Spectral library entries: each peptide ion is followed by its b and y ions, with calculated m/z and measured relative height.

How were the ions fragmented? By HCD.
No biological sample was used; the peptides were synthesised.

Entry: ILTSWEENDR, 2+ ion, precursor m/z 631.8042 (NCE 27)
175.1190 , 6 "y1"
227.1754 , 43 "b2"
290.1459 , 2 "y2"
328.2231 , 10 "b3"
404.1888 , 4 "y3"
415.2551 , 1 "b4"
424.6803 , 8 "y6(2+)"
518.7202 , 9 "y8(2+)"
533.2314 , 12 "y4"
575.2622 , 4 "y9(2+)"
662.2740 , 28 "y5"
848.3533 , 30 "y6"
935.3854 , 35 "y7"
1036.4330 , 100 "y8"
1149.5171 , 11 "y9"

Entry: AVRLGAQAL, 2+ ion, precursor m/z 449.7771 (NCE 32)
132.1019 , 51 "y1"
171.1128 , 7 "b2"
203.1390 , 32 "y2"
284.6819 , 8 "b6(2+)"
327.2139 , 12 "b3"
348.7112 , 11 "b7(2+)"
384.2298 , 4 "b8(2+)"
440.2980 , 3 "b4"
497.3195 , 13 "b5"
568.3566 , 54 "b6"
696.4152 , 100 "b7"
728.4413 , 11 "y7"
767.4523 , 37 "b8"
827.5098 , 2 "y8"

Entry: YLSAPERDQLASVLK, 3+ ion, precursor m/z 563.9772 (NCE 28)
147.1128 , 3 "y1"
260.1969 , 4 "y2"
277.1547 , 11 "b2"
364.1867 , 2 "b3"
446.2973 , 1 "y4"
628.3539 , 20 "y11(2+)"
663.8724 , 8 "y12(2+)"
707.3884 , 100 "y13(2+)"
763.9305 , 11 "y14(2+)"

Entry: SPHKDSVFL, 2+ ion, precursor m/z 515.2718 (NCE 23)
132.1019 , 6 "y1"
185.0921 , 4 "b2"
279.1703 , 20 "y2"
322.1510 , 2 "b3"
376.1903 , 2 "b7(2+)"
423.2294 , 100 "y7(2+)"
449.7245 , 29 "b8(2+)"
471.7558 , 8 "y8(2+)"
652.3049 , 1 "b6"
708.3926 , 4 "y6"
751.3734 , 13 "b7"
845.4516 , 8 "y7"
898.4418 , 4 "b8"

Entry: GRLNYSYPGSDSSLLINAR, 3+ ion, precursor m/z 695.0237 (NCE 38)
175.1190 , 31 "y1"
214.1299 , 1 "b2"
246.1561 , 12 "y2"
346.1797 , 1 "b6(2+)"
360.1990 , 38 "y3"
441.2568 , 10 "b4"
473.2831 , 84 "y4"
586.3671 , 100 "y5"
604.3202 , 19 "b5"
615.3279 , 12 "y12(2+)"
691.3522 , 62 "b6"
699.4512 , 49 "y6"
786.4832 , 44 "y7"
854.4155 , 94 "b7"
873.5153 , 63 "y8"
988.5422 , 25 "y9"
1008.4897 , 10 "b9"
1075.5742 , 22 "y10"
1095.5217 , 1 "b10"
1132.5957 , 41 "y11"
1210.5487 , 9 "b11"
1229.6484 , 29 "y12"
1384.6128 , 1 "b13"

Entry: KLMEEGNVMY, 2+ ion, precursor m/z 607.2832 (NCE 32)
182.0812 , 66 "y1"
242.1863 , 3 "b2"
313.1216 , 30 "y2"
373.2268 , 7 "b3"
401.6918 , 2 "b7(2+)"
451.2260 , 5 "b8(2+)"
502.2694 , 7 "b4"
631.3120 , 9 "b5"
688.3334 , 10 "b6"
802.3763 , 78 "b7"
901.4448 , 100 "b8"
1032.4852 , 20 "b9"

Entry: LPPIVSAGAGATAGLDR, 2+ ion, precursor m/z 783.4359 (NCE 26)
175.1190 , 3 "y1"
211.1441 , 21 "b2"
308.1969 , 9 "b3"
421.2809 , 7 "b4"
460.2514 , 2 "y4"
520.3494 , 15 "b5"
531.2885 , 1 "y5"
607.3813 , 3 "b6"
632.3362 , 2 "y6"
678.3675 , 13 "y15(2+)"
678.4185 , 4 "b7"
703.3734 , 2 "y7"
726.8939 , 100 "y16(2+)"
735.4399 , 2 "b8"
760.3948 , 9 "y8"
806.4771 , 4 "b9"
831.4319 , 4 "y9"
888.4534 , 16 "y10"
959.4905 , 8 "y11"
1046.5225 , 25 "y12"
1145.5909 , 12 "y13"
1258.6750 , 2 "y14"
1355.7278 , 35 "y15"

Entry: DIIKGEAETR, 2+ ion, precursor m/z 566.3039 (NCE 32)
175.1190 , 4 "y1"
229.1183 , 38 "b2"
276.1666 , 23 "y2"
342.2024 , 5 "b3"
395.7063 , 37 "y7(2+)"
405.2092 , 2 "y3"
452.2484 , 24 "y8(2+)"
476.2463 , 10 "y4"
508.7904 , 5 "y9(2+)"
527.3188 , 1 "b5"
605.2889 , 6 "y5"
656.3614 , 2 "b6"
662.3104 , 100 "y6"
790.4053 , 57 "y7"
856.4411 , 2 "b8"
903.4894 , 19 "y8"

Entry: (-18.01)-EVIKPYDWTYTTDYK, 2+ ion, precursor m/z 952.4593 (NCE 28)
147.1128 , 14 "y1"
310.1761 , 53 "y2"
324.1918 , 3 "b3"
425.2031 , 9 "y3"
452.2867 , 4 "b4"
526.2507 , 10 "y4"
549.3395 , 5 "b5"
627.2985 , 16 "y5"
689.8375 , 2 "b11(2+)"
712.4028 , 8 "b6"
726.8195 , 7 "y11(2+)"
790.3618 , 11 "y6"
790.8670 , 31 "y12(2+)"
827.4298 , 16 "b7"
847.4091 , 4 "y13(2+)"
891.4094 , 11 "y7"
1013.5091 , 4 "b8"
1077.4888 , 22 "y8"
1114.5568 , 5 "b9"
1192.5157 , 13 "y9"
1277.6201 , 4 "b10"
1355.5790 , 7 "y10"
1452.6318 , 100 "y11"
1580.7268 , 2 "y12"
1594.7424 , 17 "b13"

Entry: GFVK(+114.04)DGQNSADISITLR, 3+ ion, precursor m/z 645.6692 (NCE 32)
175.1190 , 12 "y1"
205.0972 , 34 "b2"
288.2030 , 3 "y2"
304.1656 , 9 "b3"
389.2507 , 24 "y3"
502.3347 , 25 "y4"
524.2463 , 2 "b9(2+)"
546.3035 , 7 "b4"
589.3668 , 100 "y5"
661.3304 , 5 "b5"
702.4509 , 44 "y6"
718.3519 , 3 "b6"
816.4210 , 7 "y14(2+)"
817.4778 , 90 "y7"
846.4105 , 5 "b7"
865.9552 , 2 "y15(2+)"
888.5149 , 42 "y8"
960.4534 , 3 "b8"
975.5469 , 22 "y9"
1089.5898 , 14 "y10"
1233.5494 , 6 "b11"
1274.6699 , 5 "y12"
1389.6969 , 6 "y13"

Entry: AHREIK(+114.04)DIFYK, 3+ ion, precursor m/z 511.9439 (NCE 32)
147.1128 , 100 "y1"
183.1059 , 4 "b3(2+)"
209.1033 , 49 "b2"
247.6271 , 17 "b4(2+)"
304.1692 , 6 "b5(2+)"
310.1761 , 88 "y2"
365.2044 , 13 "b3"
425.2381 , 28 "b6(2+)"
457.2445 , 47 "y3"
464.2504 , 4 "y6(2+)"
482.7516 , 88 "b7(2+)"
494.2470 , 29 "b4"
539.2936 , 58 "b8(2+)"
570.3286 , 47 "y4"
585.3137 , 4 "y8(2+)"
607.3311 , 52 "b5"
612.8278 , 42 "b9(2+)"
663.3643 , 86 "y9(2+)"
685.3555 , 53 "y5"
694.3595 , 11 "b10(2+)"
731.8937 , 35 "y10(2+)"
849.4689 , 10 "b6"
927.4935 , 14 "y6"
964.4959 , 28 "b7"
1040.5775 , 5 "y7"
1077.5800 , 10 "b8"
1169.6201 , 2 "y8"
1224.6484 , 7 "b9"

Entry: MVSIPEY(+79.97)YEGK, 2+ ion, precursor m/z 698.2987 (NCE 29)
147.1128 , 6 "y1"
204.1343 , 1 "y2"
231.1162 , 20 "b2"
318.1482 , 20 "b3"
431.2323 , 1 "b4"
483.1862 , 25 "y7(2+)"
496.2402 , 2 "y4"
539.7283 , 1 "y8(2+)"
739.2698 , 4 "y5"
965.3652 , 100 "y7"
1078.4492 , 4 "y8"
1165.4813 , 23 "y9"

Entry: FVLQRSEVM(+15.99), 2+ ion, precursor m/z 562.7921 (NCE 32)
166.0532 , 58 "y1"
247.1441 , 36 "b2"
265.1216 , 12 "y2"
360.2282 , 2 "b3"
430.7349 , 2 "b7(2+)"
439.7237 , 4 "y7(2+)"
637.2974 , 12 "y5"
644.3879 , 4 "b5"
731.4199 , 3 "b6"
765.3560 , 26 "y6"
860.4625 , 52 "b7"
878.4400 , 100 "y7"
959.5309 , 27 "b8"
977.5084 , 12 "y8"

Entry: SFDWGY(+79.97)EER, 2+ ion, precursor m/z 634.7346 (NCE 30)
175.1190 , 19 "y1"
235.1077 , 26 "b2"
304.1616 , 9 "y2"
350.1347 , 28 "b3"
433.2041 , 3 "y3"
460.1709 , 8 "y6(2+)"
676.2338 , 12 "y4"
733.2552 , 100 "y5"
919.3346 , 61 "y6"
1034.3616 , 81 "y7"